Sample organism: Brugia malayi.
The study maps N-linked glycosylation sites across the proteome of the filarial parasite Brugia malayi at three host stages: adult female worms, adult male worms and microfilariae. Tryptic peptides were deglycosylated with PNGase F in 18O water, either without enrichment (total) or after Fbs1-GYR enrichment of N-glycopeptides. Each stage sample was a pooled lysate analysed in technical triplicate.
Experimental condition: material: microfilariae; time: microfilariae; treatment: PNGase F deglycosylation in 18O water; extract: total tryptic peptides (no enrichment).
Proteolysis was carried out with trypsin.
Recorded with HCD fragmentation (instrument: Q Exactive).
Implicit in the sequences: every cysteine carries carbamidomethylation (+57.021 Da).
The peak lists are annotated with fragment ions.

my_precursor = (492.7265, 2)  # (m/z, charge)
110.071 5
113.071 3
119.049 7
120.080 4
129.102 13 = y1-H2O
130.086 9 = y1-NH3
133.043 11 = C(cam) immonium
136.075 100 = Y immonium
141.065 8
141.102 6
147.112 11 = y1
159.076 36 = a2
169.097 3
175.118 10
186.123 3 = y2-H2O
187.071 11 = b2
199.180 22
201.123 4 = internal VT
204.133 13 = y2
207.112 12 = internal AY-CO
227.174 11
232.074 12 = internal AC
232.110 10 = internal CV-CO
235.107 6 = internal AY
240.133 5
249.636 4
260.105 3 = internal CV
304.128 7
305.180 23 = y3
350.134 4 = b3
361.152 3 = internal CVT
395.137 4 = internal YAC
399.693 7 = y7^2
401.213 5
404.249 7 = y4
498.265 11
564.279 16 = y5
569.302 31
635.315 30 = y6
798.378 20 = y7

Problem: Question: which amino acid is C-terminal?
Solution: Lysine (K).

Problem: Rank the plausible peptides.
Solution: DAYACVTGK - 99%

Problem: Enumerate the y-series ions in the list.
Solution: y1, y2, y3, y4, y5, y6 and y7.

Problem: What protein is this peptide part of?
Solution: Glutamate dehydrogenase (bma-gdh-1.2, A0A0K0JY49), residues 221 to 229.

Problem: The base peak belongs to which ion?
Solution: m/z 136.075 is labelled Y immonium, which refers to the immonium ion of tyrosine.

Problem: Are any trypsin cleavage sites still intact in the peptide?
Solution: No missed cleavages.